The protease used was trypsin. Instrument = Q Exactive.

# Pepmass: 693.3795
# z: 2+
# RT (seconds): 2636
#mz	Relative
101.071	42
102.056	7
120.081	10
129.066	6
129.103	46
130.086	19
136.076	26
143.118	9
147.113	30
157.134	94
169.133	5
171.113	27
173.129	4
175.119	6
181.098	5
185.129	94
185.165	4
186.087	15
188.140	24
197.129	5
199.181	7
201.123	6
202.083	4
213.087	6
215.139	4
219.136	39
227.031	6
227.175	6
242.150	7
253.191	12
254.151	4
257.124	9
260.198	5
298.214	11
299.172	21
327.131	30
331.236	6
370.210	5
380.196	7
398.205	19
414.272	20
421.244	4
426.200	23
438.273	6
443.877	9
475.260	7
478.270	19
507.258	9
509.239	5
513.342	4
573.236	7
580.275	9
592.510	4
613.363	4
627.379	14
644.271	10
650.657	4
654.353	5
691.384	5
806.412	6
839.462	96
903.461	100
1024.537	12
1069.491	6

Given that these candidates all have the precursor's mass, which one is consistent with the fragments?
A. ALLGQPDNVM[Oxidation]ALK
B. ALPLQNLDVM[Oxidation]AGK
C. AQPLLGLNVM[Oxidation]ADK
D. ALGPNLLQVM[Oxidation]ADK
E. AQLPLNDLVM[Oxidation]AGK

A. b and y ions with a match: 9 for A, 2 for B, 2 for C, 3 for D and 1 for E.

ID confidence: 0.99
Assignments: 101.071 -> imm(Q), 129.103 -> y1-H2O, 130.086 -> y1-NH3, 147.113 -> y1, 157.134 -> a2, 185.129 -> b2, 260.198 -> y2, 298.214 -> b3, 299.172 -> int. LGQ, 327.131 -> int. PDN, 331.236 -> y3, 414.272 -> y4-CH4SO, 426.200 -> int. PDNV, 478.270 -> y4, 507.258 -> y9-H2O++, 513.342 -> y5-CH4SO, 573.236 -> int. PDNVM[Oxidation], 644.271 -> int. PDNVM[Oxidation]A, 691.384 -> y6, 806.412 -> y7, 839.462 -> y8-CH4SO, 903.461 -> y8